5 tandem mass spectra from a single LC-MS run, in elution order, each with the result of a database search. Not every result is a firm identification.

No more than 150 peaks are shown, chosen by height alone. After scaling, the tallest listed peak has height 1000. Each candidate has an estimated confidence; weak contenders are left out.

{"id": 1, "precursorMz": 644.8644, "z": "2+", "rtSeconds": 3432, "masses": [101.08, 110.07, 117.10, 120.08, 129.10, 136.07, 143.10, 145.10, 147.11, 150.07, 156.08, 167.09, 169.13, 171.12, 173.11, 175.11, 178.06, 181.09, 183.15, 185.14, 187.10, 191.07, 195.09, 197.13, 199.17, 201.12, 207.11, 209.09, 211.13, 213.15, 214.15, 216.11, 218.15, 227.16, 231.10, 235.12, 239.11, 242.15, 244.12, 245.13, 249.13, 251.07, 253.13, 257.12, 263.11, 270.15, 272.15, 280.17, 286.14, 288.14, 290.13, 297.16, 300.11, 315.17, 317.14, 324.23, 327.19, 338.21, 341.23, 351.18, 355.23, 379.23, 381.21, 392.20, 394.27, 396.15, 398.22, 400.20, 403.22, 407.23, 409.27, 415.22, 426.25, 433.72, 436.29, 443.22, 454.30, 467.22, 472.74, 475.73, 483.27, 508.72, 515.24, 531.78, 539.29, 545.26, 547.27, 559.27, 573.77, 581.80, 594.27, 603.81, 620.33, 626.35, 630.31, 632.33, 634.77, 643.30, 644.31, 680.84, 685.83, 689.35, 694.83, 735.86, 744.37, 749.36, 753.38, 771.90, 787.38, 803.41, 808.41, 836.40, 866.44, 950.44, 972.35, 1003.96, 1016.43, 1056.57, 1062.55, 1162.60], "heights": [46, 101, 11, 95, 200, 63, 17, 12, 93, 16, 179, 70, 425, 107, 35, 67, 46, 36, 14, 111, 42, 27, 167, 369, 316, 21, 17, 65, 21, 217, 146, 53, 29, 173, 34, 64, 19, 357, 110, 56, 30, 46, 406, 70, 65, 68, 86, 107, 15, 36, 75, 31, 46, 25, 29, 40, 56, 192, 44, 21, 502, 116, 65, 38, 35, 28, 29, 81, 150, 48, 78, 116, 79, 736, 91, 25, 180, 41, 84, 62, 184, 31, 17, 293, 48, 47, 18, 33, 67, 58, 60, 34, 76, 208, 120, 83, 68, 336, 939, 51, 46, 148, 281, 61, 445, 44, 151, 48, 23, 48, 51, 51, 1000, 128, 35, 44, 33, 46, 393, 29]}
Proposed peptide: unknown

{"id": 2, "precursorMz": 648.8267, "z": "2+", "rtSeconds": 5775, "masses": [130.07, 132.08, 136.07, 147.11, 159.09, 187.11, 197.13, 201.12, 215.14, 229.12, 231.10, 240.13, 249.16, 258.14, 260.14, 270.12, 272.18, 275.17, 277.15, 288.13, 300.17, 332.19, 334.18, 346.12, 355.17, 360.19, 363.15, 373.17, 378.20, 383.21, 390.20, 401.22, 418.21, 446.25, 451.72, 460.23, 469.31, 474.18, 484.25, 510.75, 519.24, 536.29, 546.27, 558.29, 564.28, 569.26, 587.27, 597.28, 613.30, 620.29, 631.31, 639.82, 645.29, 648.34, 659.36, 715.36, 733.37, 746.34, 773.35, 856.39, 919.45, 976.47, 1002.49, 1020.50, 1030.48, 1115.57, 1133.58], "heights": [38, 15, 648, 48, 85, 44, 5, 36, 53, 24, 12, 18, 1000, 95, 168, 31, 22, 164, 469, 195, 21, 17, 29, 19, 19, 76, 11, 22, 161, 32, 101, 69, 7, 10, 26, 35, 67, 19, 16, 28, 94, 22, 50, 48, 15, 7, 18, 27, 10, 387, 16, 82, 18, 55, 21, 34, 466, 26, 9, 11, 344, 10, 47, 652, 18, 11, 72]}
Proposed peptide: YLTWLTEDQK
Assignment confidence: 99%
Theoretical neutral mass: 1295.6398 Da
Precursor error: -0.7 ppm
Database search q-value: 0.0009
From protein: F-BAR domain-containing protein (HPBE_LOCUS9834, A0A3P7ZEG5)
Species: Heligmosomoides polygyrus
Interpreted peaks: 136.07: Y immonium; 159.09: W immonium; 197.13: internal LT-H2O; 215.14: internal LT; 231.10: internal TE; 249.16: a2; 258.14: y2-NH3; 260.14: internal TW-CO; 270.12: internal TW-H2O; 272.18: internal WL-CO; 275.17: y2; 277.15: b2; 288.13: internal TW; 300.17: internal WL; 346.12: internal TED; 360.19: b3-H2O; 373.17: y3-NH3; 378.20: b3; 383.21: internal LTW-H2O; 390.20: y3; 401.22: internal LTW; 451.72: y7-NH3++; 460.23: y7++; 474.18: internal TEDQ; 510.75: y8++; 519.24: y4; 536.29: a4; 546.27: b4-H2O; 558.29: y9-H2O++; 564.28: b4; 620.29: y5; 639.82: parent-H2O++; 659.36: b5-H2O; 715.36: y6-H2O; 733.37: y6; 919.45: y7; 1002.49: y8-H2O; 1020.50: y8; 1115.57: y9-H2O; 1133.58: y9

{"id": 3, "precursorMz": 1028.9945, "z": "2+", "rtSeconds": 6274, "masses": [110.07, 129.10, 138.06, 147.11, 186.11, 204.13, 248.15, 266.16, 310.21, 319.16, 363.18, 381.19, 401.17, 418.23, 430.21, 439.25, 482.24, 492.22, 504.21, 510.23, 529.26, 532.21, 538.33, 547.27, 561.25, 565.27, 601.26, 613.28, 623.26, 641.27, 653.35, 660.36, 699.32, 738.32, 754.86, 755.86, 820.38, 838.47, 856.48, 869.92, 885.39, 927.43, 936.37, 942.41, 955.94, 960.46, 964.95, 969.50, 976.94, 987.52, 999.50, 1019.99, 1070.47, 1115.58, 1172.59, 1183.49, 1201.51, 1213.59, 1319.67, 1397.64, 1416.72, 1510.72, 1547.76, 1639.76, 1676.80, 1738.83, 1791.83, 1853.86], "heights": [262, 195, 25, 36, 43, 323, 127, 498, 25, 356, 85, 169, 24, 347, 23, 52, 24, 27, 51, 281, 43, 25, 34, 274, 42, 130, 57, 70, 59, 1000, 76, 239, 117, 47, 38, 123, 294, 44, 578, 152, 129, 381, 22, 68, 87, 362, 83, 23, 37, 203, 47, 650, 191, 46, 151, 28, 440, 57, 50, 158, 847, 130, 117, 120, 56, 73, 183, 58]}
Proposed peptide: HKDEMPFGQMPVLEVDGK
Assignment confidence: 99%
Theoretical neutral mass: 2055.9758 Da
Precursor error: -0.6 ppm
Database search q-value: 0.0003
From protein: GST N-terminal domain-containing protein (HPBE_LOCUS19798, A0A183GCB3)
Species: Heligmosomoides polygyrus
Interpreted peaks: 110.07: H immonium; 129.10: y1-H2O; 147.11: y1; 204.13: y2; 248.15: b2-H2O; 266.16: b2; 310.21: internal PVL; 319.16: y3; 363.18: b3-H2O; 381.19: b3; 401.17: internal EVDG; 418.23: y4; 430.21: internal PFGQ; 439.25: internal PVLE; 482.24: a4; 492.22: b4-H2O; 504.21: internal KDEM; 510.23: b4; 529.26: y5-H2O; 538.33: internal PVLEV; 547.27: y5; 561.25: internal PFGQM; 601.26: b10++; 613.28: a5; 623.26: b5-H2O; 641.27: b5; 653.35: internal PVLEVD; 660.36: y6; 699.32: b12++; 738.32: b6; 755.86: b13++; 820.38: b14++; 838.47: y8-H2O; 856.48: y8; 869.92: b15++; 885.39: b7; 927.43: b16++; 942.41: b8; 955.94: b17++; 960.46: y17++; 987.52: y9; 1019.99: parent-H2O++; 1070.47: b9; 1115.58: y10; 1172.59: y11; 1201.51: b10; 1319.67: y12; 1397.64: b12; 1416.72: y13; 1510.72: b13; 1547.76: y14; 1639.76: b14; 1676.80: y15; 1738.83: b15; 1791.83: y16; 1853.86: b16

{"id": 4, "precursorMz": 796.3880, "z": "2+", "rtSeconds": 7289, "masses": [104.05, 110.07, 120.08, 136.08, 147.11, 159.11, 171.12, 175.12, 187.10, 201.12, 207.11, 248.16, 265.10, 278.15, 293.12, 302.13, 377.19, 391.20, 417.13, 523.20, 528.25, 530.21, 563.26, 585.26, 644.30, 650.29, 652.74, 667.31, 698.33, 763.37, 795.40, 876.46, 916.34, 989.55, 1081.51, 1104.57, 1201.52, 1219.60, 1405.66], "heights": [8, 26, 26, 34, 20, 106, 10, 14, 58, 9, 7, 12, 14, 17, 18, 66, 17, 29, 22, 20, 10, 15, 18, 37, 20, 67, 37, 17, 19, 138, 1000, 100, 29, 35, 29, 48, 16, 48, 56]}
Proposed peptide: SVDADDLILSDWSR
Assignment confidence: 90%
Theoretical neutral mass: 1590.7526 Da
Precursor error: +5.6 ppm
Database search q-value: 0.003
Interpreted peaks: 175.12: y1; 201.12: internal LS; 417.13: internal DADD; 563.26: y4; 650.29: y5; 763.37: y6; 876.46: y7; 989.55: y8; 1104.57: y9; 1219.60: y10; 1405.66: y12

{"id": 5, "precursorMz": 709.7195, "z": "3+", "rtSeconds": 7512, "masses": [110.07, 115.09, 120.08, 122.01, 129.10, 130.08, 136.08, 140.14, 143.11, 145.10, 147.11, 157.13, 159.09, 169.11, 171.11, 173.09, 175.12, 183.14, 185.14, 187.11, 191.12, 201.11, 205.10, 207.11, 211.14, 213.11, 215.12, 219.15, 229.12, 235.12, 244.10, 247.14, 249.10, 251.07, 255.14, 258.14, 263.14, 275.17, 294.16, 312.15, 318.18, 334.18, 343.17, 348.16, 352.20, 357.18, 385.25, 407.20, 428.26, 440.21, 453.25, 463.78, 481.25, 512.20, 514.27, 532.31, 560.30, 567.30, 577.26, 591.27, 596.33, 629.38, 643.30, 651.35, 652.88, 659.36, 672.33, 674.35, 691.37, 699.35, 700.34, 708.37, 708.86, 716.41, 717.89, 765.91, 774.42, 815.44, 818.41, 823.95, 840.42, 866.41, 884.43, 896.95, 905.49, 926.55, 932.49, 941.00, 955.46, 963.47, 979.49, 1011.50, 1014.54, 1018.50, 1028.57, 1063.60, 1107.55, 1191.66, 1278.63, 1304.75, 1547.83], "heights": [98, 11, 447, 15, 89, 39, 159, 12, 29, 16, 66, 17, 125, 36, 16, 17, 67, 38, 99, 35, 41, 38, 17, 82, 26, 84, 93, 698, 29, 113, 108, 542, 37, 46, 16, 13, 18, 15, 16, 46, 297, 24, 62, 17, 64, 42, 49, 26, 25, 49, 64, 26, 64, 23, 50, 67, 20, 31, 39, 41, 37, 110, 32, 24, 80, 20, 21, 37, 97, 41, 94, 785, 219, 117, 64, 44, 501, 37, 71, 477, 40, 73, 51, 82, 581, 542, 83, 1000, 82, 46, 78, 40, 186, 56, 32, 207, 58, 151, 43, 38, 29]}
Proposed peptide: VFAYVNEIQHPLSPFPIR
Assignment confidence: 99%
Theoretical neutral mass: 2126.1313 Da
Precursor error: +2.5 ppm
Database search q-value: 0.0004
Interpreted peaks: 110.07: H immonium; 120.08: F immonium; 136.08: Y immonium; 175.12: y1; 219.15: a2; 235.12: internal HP; 247.14: b2; 318.18: b3; 334.18: internal AYV; 453.25: a4; 463.78: y8++; 481.25: b4; 532.31: y9++; 596.33: y10++; 629.38: y5; 652.88: y11++; 716.41: y6; 765.91: y13-NH3++; 774.42: y13++; 815.44: y14-NH3++; 823.95: y14++; 905.49: y15++; 926.55: y8; 932.49: y16-NH3++; 941.00: y16++; 1014.54: y17++; 1063.60: y9; 1191.66: y10; 1304.75: y11; 1547.83: y13

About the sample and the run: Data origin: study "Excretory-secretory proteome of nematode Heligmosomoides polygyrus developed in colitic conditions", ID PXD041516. The sample was obtained from Heligmosomoides polygyrus bakeri. Sample details: material: excretory-secretory products; time: L4 stage (6 days post infection). Digest: trypsin. The spectra were recorded on LTQ Orbitrap Elite.